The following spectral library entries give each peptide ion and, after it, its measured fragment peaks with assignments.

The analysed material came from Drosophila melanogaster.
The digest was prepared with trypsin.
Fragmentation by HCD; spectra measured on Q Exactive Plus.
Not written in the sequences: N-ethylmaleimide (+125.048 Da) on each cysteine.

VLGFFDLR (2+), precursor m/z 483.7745
[69.071]=3
[70.066]=7
[72.082]=57 (immonium V)
[74.061]=2
[83.821]=3
[84.045]=3
[84.081]=5
[86.097]=100 (immonium L/I)
[87.056]=6
[97.065]=4
[97.169]=7
[99.045]=3
[101.060]=2
[102.056]=8
[110.072]=5
[112.113]=31
[113.060]=3
[120.081]=13 (immonium F)
[129.102]=5
[130.086]=3
[136.076]=4
[147.113]=4
[156.593]=2
[157.134]=4
[175.119]=17 (y1)
[177.102]=2
[185.092]=3
[185.129]=2
[185.165]=55 (a2)
[186.087]=3
[187.144]=6
[197.201]=3
[213.087]=2
[213.160]=21 (b2)
[225.196]=21
[244.129]=3
[253.191]=6
[270.182]=5 (b3)
[272.124]=10
[288.203]=28 (y2)
[304.168]=2
[312.178]=5
[322.188]=2
[368.218]=3
[403.229]=2 (y3)
[425.239]=12 (y7-H2O^2)
[425.263]=7
[462.257]=5
[496.298]=11
[497.308]=3
[524.308]=12
[550.299]=7 (y4)
[559.357]=3
[598.318]=2
[625.342]=5
[637.393]=2
[697.368]=4 (y5)
[739.383]=7
[754.388]=58 (y6)
[755.482]=2
[793.395]=2
[810.421]=8
[867.472]=8 (y7)
[923.499]=2
Chance of being right: 99%

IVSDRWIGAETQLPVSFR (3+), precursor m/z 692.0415
[144.081]=4
[147.113]=3
[169.133]=7 (int PV-CO)
[171.092]=4
[175.119]=7 (y1)
[177.102]=3
[185.165]=23 (a2)
[197.129]=7 (int PV)
[201.123]=3
[212.103]=3 (int TQ-H2O)
[213.160]=11 (b2)
[230.114]=10 (int TQ)
[258.108]=3 (int GAE)
[303.174]=16 (y5^2)
[341.146]=4 (int ETQ-H2O)
[359.156]=3 (int ETQ)
[409.220]=6 (y3)
[508.289]=5 (y4)
[518.281]=3
[518.783]=6
[562.280]=8
[564.296]=4 (b10^2)
[571.320]=3 (b5)
[588.316]=3 (y5-NH3)
[605.341]=100 (y5)
[605.814]=5 (b11-H2O^2)
[614.326]=4
[669.842]=3 (b12-H2O^2)
[670.344]=3 (b12-H2O^2 M+1)
[679.352]=3
[718.425]=22 (y6)
[735.392]=4 (b13^2)
[740.364]=3
[757.401]=5 (b6)
[760.394]=3
[830.455]=3 (y14^2)
[839.433]=3
[840.438]=4
[842.490]=3 (a7)
[846.483]=12 (y7)
[870.483]=14 (b7)
[883.525]=3
[898.440]=3
[915.434]=5
[922.477]=6 (y16-H2O^2)
[927.503]=5 (b8)
[931.481]=31 (y16^2)
[947.532]=10 (y8)
[981.016]=4 (y17^2)
[981.522]=6 (b9-NH3)
[998.547]=9 (b9)
[1030.595]=4
[1035.556]=5
[1036.557]=8
[1076.575]=3 (y9)
[1123.552]=2
[1127.585]=14 (b10)
[1144.534]=5
[1204.632]=3 (y11)
[1210.621]=3 (b11-H2O)
[1228.633]=4 (b11)
[1356.692]=9 (b12)
[1441.787]=3 (a13)
[1469.775]=5 (b13)
Chance of being right: 99%

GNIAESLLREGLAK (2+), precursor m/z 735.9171
[110.072]=59
[120.081]=72
[129.102]=91 (y1-H2O)
[130.065]=26
[130.087]=47 (y1-NH3)
[136.076]=53
[147.113]=100 (y1)
[157.097]=19
[157.134]=21
[159.092]=40
[172.072]=39 (b2)
[173.129]=16
[175.119]=38
[186.124]=21
[199.181]=35
[214.119]=16
[215.139]=22
[218.150]=36 (y2)
[224.370]=15
[227.139]=59
[227.176]=17
[228.134]=49
[233.165]=27
[245.129]=15
[255.134]=26
[257.161]=16 (a3)
[270.123]=32
[285.156]=55 (b3)
[288.134]=25
[294.181]=32
[338.172]=15
[341.161]=67
[341.219]=19
[359.173]=26
[401.215]=39
[407.266]=20
[474.306]=46
[494.241]=16
[593.843]=29 (y11^2)
[613.850]=15
[629.328]=16
[650.389]=27 (y12^2)
[673.400]=19 (y6)
[688.415]=16
[726.908]=19 (parent-H2O^2)
[731.384]=16
[786.483]=18 (y7)
[787.927]=17
[801.499]=24
[904.127]=17
[904.457]=21
[913.526]=23
[947.603]=97
[984.565]=17
[986.597]=38 (y9)
[1062.525]=20
[1063.503]=29
[1110.668]=15
[1115.642]=47 (y10)
[1181.704]=24
[1186.680]=42 (y11)
[1214.650]=17
[1253.682]=24 (b12)
[1324.716]=18 (b13)
Chance of being right: 99%

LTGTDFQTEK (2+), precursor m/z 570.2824
[84.045]=11 (immonium E-H2O)
[84.081]=14 (immonium K-NH3)
[86.097]=100 (immonium L/I)
[97.171]=6
[101.071]=5 (immonium Q)
[102.055]=12 (immonium E)
[110.072]=5
[112.087]=4
[115.087]=9
[120.081]=6 (immonium F)
[125.108]=4
[129.103]=30 (y1-H2O)
[130.086]=5 (y1-NH3)
[136.076]=8
[142.123]=10
[143.082]=12
[147.113]=11 (y1)
[152.107]=5
[159.077]=4 (int TG)
[169.134]=7
[173.092]=3
[173.129]=9
[175.119]=25
[187.144]=31 (a2)
[197.128]=5 (b2-H2O)
[201.087]=7
[201.124]=9
[215.139]=22 (b2)
[240.098]=4
[244.129]=4
[244.166]=7 (a3)
[254.150]=3 (b3-H2O)
[298.140]=6
[303.178]=4
[311.134]=5
[316.150]=4
[377.204]=6 (y3)
[440.736]=5
[449.249]=15
[489.256]=5
[490.780]=8
[504.734]=6 (y9-H2O^2)
[535.307]=4
[541.344]=5
[562.278]=4
[563.251]=4
[576.290]=9
[632.271]=3
[652.329]=5 (y5)
[677.338]=12
[682.802]=3
[741.461]=6
[767.359]=9 (y6)
[824.373]=5
[868.403]=4 (y7)
[869.522]=9
[875.398]=4
[910.437]=4
[925.426]=43 (y8)
[939.399]=7
[965.507]=5
[998.562]=6
[1026.481]=16 (y9)
[1027.472]=4
Chance of being right: 99%

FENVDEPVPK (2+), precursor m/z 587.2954
[84.045]=10 (immonium E-H2O)
[84.081]=32 (immonium K-NH3)
[86.097]=52
[87.056]=11 (immonium N)
[88.040]=6 (immonium D)
[97.170]=14
[101.071]=12
[102.055]=18 (immonium E)
[110.072]=21
[120.077]=6
[120.081]=100 (immonium F)
[128.071]=4
[128.107]=10
[129.102]=40 (y1-H2O)
[130.086]=12 (y1-NH3)
[136.076]=19
[143.118]=4
[147.113]=30 (y1)
[169.134]=4 (int PV-CO)
[173.093]=4
[175.119]=27
[186.091]=5
[186.124]=12 (int NV-CO)
[187.144]=70
[197.129]=9 (int PV)
[199.181]=9
[214.119]=6 (int NV)
[215.139]=37
[226.156]=11 (y2-H2O)
[227.175]=5
[244.166]=72 (y2)
[246.182]=6
[249.124]=77 (a2)
[249.136]=5
[277.119]=43 (b2)
[286.177]=8
[344.173]=6
[387.225]=5
[391.161]=23 (b3)
[394.174]=13
[440.288]=19 (y4)
[458.190]=5 (int ENVD)
[462.236]=8
[471.211]=6
[551.319]=6 (y5-H2O)
[555.292]=19
[569.333]=9 (y5)
[575.262]=12
[577.770]=4
[654.308]=4
[684.357]=33 (y6)
[783.424]=14 (y7)
[787.341]=30
[880.445]=6 (y8-NH3)
[888.390]=11
[897.468]=60 (y8)
[897.552]=5
[915.381]=5
[926.466]=9
[941.422]=6
[959.424]=41
[1025.538]=5
[1026.506]=5 (y9)
[1037.483]=6
Chance of being right: 99%